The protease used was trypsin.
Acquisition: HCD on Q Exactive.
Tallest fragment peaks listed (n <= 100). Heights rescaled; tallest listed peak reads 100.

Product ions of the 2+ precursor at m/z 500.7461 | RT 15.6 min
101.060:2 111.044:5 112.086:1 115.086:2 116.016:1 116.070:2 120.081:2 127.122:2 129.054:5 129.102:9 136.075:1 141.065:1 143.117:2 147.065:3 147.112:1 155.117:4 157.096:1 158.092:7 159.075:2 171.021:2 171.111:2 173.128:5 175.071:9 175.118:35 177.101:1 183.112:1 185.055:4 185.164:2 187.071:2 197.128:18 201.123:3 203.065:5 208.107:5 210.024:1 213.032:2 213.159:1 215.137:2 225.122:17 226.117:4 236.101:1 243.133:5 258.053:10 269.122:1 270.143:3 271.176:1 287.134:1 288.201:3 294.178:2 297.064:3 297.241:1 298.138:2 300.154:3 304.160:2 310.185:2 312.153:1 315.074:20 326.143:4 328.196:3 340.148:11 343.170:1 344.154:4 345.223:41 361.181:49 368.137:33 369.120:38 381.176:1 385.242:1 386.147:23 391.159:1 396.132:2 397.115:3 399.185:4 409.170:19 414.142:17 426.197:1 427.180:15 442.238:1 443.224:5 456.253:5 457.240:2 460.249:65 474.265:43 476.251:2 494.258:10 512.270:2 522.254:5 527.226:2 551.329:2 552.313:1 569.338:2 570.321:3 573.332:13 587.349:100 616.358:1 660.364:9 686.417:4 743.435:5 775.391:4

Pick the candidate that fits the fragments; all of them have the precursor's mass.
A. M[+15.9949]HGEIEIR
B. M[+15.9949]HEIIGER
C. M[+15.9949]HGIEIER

Candidate B, M[+15.9949]HEIIGER. The counts of b and y ions that match are 2 for A, 8 for B and 2 for C.

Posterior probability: 95%
Fragment ions: 587.349 = y_5; 361.181 = y_3; 474.265 = y_4; 175.118 = y_1; 386.147 = a_3; 414.142 = b_3; 158.092 = y_1-NH3; 456.253 = y_4-H2O; 344.154 = y_3-NH3; 300.154 = internal IGE; 570.321 = y_5-NH3; 396.132 = b_3-H2O; 294.178 = y_5²⁺; 569.338 = y_5-H2O; 304.160 = y_2; 527.226 = b_4; 457.240 = y_4-NH3; 112.086 = immonium R-NH3; 343.170 = y_3-H2O; 287.134 = y_2-NH3